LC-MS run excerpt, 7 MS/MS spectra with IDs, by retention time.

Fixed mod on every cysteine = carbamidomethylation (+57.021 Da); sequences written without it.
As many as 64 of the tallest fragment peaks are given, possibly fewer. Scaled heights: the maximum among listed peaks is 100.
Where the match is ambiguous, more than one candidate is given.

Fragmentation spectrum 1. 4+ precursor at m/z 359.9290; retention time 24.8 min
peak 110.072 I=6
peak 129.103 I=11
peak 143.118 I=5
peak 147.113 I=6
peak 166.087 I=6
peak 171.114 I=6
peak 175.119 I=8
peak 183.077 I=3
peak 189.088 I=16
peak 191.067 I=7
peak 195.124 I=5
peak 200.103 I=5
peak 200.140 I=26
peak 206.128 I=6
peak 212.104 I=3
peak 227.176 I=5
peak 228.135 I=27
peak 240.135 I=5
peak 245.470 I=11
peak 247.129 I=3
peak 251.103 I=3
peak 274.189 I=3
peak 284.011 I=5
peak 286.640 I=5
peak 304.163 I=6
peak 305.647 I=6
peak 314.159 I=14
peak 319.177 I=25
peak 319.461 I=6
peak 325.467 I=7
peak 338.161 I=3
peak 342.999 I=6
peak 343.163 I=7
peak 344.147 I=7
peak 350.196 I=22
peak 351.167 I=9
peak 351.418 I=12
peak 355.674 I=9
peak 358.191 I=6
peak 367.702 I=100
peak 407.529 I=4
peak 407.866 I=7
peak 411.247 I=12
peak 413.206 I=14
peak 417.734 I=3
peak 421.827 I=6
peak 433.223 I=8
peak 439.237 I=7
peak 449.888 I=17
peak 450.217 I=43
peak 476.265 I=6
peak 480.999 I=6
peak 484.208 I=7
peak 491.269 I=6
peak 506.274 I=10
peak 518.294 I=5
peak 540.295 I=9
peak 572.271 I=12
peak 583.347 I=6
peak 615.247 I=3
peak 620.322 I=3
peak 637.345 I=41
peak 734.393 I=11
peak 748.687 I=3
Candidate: AQKEDMPPEHVR (confidence 99%)
Modified residues: none
Ions assigned: y1 = 175.119; y2 = 274.189; y3 = 411.247; y3++ = 206.128; y4 = 540.295; y5 = 637.345; y5++ = 319.177; y6 = 734.393; y6++ = 367.702; y6+++ = 245.470; y7++ = 433.223; y10+++ = 413.206; b2 = 200.103; b5 = 572.271; b5++ = 286.640; y5-NH3 = 620.322; b2-NH3 = 183.077; b4-H2O = 439.237; p-NH3++++ = 355.674; Imm-H = 110.072

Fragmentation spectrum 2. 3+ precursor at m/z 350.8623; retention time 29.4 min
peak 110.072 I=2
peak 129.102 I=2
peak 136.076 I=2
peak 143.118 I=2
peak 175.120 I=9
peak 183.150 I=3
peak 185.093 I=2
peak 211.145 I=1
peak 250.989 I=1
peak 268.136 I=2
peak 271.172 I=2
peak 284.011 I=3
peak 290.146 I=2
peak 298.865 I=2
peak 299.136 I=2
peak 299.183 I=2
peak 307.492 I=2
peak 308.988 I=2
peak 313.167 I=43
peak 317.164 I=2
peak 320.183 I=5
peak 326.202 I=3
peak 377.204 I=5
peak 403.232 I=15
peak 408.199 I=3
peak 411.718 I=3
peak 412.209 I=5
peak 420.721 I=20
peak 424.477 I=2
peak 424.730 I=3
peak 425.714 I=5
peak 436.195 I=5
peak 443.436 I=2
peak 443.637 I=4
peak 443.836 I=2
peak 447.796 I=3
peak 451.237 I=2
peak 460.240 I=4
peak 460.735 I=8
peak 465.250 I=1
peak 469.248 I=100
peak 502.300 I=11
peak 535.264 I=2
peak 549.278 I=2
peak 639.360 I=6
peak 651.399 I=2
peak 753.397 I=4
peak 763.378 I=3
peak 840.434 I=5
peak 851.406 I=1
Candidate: LPSNHVIDR (confidence 99%)
Modified residues: none
Ions assigned: y1 = 175.120; y2 = 290.146; y3 = 403.232; y4 = 502.300; y5 = 639.360; y5++ = 320.183; y6 = 753.397; y6++ = 377.204; y7 = 840.434; y7++ = 420.721; y8++ = 469.248; y8+++ = 313.167; b2 = 211.145; b5 = 549.278; y7-H2O++ = 411.718; y7-NH3++ = 412.209; y8-H2O++ = 460.240; y8-NH3++ = 460.735; a2 = 183.150; internal-PS = 185.093; internal-PSN = 299.136; internal-PSNH = 436.195; internal-HVID = 465.250; internal-PSNHV = 535.264; Imm-H = 110.072

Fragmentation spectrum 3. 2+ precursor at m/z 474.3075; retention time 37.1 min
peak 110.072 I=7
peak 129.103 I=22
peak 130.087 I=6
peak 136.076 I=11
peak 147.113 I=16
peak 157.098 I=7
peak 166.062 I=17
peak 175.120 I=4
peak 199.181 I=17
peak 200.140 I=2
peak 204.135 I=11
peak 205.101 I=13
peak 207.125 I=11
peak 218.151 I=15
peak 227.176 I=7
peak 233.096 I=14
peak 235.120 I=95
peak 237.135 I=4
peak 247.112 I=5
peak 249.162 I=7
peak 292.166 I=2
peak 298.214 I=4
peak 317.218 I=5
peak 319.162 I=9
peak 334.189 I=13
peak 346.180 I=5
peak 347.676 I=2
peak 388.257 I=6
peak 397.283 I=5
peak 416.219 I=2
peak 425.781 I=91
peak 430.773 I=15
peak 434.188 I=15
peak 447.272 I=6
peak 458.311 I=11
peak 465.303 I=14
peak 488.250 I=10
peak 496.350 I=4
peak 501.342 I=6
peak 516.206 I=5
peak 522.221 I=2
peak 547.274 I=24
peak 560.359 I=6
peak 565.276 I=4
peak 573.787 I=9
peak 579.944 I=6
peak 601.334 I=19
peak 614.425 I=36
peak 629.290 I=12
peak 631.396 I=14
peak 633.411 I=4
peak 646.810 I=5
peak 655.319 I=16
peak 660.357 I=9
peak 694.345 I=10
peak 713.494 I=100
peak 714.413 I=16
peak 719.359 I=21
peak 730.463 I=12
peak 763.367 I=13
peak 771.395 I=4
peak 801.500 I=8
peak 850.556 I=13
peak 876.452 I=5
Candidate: PHVLLAVAK (confidence 99%)
Modified residues: none
Ions assigned: y1 = 147.113; y2 = 218.151; y3 = 317.218; y4 = 388.257; y5 = 501.342; y6 = 614.425; y7 = 713.494; y8 = 850.556; y8++ = 425.781; b2 = 235.120; b3 = 334.189; b4 = 447.272; b5 = 560.359; b6 = 631.396; b7 = 730.463; b8 = 801.500; y1-H2O = 129.103; y1-NH3 = 130.087; y2-H2O = 200.140; a2 = 207.125; p-H2O++ = 465.303; internal-LL-CO = 199.181; internal-LL = 227.176; internal-HV = 237.135; internal-LLA = 298.214; internal-VLLA = 397.283; Imm-H = 110.072

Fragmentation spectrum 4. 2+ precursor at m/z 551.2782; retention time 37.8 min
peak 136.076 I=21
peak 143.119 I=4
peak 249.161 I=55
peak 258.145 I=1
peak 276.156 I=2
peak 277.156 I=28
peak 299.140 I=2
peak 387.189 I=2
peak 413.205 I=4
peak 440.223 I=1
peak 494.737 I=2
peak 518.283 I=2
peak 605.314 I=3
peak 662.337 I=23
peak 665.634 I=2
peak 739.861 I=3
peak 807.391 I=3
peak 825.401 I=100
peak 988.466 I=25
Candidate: IYYGSLEEK (confidence 99%)
Modified residues: none
Ions assigned: y2 = 276.156; y4 = 518.283; y5 = 605.314; y6 = 662.337; y7 = 825.401; y7++ = 413.205; y8 = 988.466; y8++ = 494.737; b2 = 277.156; b3 = 440.223; y2-H2O = 258.145; y3-H2O = 387.189; y7-H2O = 807.391; a2 = 249.161; Imm-Y = 136.076

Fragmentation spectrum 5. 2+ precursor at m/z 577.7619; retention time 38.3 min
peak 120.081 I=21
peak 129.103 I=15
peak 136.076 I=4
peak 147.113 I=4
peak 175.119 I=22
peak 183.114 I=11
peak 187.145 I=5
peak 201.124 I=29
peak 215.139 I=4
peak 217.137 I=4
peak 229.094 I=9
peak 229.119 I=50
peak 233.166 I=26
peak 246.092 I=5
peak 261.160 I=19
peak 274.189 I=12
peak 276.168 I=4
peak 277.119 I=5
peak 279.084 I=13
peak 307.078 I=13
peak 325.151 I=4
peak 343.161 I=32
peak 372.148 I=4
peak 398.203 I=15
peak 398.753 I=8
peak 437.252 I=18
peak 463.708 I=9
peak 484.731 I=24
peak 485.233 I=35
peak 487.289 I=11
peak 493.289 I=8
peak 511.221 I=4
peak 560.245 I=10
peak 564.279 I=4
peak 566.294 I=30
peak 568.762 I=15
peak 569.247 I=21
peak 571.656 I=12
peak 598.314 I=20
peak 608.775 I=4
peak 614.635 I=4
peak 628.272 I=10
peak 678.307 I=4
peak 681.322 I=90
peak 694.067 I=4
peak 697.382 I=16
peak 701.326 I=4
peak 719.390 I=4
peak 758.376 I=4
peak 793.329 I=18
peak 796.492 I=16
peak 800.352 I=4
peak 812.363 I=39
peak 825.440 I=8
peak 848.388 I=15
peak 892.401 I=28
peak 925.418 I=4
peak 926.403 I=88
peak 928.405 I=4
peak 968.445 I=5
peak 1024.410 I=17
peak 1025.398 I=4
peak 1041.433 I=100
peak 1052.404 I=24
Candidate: IDNMDEYVR (confidence 99%)
Modified residues: none
Ions assigned: y1 = 175.119; y2 = 274.189; y3 = 437.252; y4 = 566.294; y5 = 681.322; y6 = 812.363; y7 = 926.403; y7++ = 463.708; y8 = 1041.433; b2 = 229.119; b3 = 343.161; y8-NH3 = 1024.410; b3-H2O = 325.151; a2 = 201.124; p-H2O++ = 568.762; p-NH3++ = 569.247; internal-NM = 246.092; Imm-Y = 136.076

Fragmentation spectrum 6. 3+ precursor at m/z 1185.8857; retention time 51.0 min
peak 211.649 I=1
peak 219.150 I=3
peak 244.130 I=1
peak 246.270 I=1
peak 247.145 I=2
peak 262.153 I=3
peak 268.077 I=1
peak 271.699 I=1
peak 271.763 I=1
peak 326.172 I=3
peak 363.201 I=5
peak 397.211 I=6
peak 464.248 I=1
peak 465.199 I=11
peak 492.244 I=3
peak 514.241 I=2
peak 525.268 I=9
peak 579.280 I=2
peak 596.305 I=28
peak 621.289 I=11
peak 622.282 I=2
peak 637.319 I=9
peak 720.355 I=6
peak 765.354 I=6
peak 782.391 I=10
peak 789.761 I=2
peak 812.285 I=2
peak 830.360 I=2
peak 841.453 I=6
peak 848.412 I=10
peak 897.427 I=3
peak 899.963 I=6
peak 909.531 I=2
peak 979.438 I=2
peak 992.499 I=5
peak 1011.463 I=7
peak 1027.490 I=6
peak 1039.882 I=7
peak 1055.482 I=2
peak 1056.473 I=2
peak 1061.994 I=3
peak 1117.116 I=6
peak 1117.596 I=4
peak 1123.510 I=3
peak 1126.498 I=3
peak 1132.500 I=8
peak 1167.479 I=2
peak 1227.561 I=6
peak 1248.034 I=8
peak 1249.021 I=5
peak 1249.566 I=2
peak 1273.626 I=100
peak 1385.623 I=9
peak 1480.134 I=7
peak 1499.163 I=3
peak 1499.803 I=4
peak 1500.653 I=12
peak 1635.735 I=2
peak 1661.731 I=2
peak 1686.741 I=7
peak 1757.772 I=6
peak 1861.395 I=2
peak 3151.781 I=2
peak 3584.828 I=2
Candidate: (pyro)-QTLDGRWFGGRQITAQAWDGTTDYQVEETSR (confidence 90%)
Modified residues: cyclisation to pyroglutamate on the N-terminus
Ions assigned: y2 = 262.153; y3 = 363.201; y4 = 492.244; y5 = 621.289; y6 = 720.355; y7 = 848.412; y8 = 1011.463; y9 = 1126.498; y10 = 1227.561; y12 = 1385.623; y13 = 1500.653; y14 = 1686.741; y15 = 1757.772; b3 = 326.172; b16++ = 899.963; b9-NH3++ = 514.241

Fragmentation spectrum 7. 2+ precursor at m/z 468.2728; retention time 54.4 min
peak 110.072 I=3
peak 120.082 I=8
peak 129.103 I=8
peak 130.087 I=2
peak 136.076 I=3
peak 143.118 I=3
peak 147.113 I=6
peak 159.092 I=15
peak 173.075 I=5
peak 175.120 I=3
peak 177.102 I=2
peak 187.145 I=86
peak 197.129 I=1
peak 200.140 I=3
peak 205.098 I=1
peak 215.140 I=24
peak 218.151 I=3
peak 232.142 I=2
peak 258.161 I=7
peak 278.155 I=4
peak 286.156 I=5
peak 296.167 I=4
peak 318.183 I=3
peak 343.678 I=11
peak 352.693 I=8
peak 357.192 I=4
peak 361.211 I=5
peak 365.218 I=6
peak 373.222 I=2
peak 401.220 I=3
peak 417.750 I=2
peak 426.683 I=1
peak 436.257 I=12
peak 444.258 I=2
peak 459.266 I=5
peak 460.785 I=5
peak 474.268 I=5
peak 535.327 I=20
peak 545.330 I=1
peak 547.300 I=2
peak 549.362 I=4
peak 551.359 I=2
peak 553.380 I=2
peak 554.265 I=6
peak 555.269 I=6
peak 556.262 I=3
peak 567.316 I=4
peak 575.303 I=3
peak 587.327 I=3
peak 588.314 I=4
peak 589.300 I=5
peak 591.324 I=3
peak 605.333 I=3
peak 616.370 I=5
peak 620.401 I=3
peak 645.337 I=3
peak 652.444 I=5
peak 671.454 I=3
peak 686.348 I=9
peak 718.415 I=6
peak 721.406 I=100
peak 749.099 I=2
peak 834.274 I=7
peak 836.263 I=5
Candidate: TLWVAFAK (confidence 99%)
Modified residues: none
Ions assigned: y1 = 147.113; y2 = 218.151; y3 = 365.218; y4 = 436.257; y5 = 535.327; y6 = 721.406; y6++ = 361.211; y7++ = 417.750; b2 = 215.140; b3 = 401.220; y1-H2O = 129.103; y1-NH3 = 130.087; y2-H2O = 200.140; y6-NH3++ = 352.693; b2-H2O = 197.129; a2 = 187.145; a3 = 373.222; p-H2O++ = 459.266; internal-WV-CO = 258.161; internal-WV = 286.156; internal-VAF = 318.183; internal-WVA = 357.192; Imm-F = 120.082; Imm-W = 159.092

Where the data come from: The sample under study is from Homo sapiens. Fragmentation = HCD.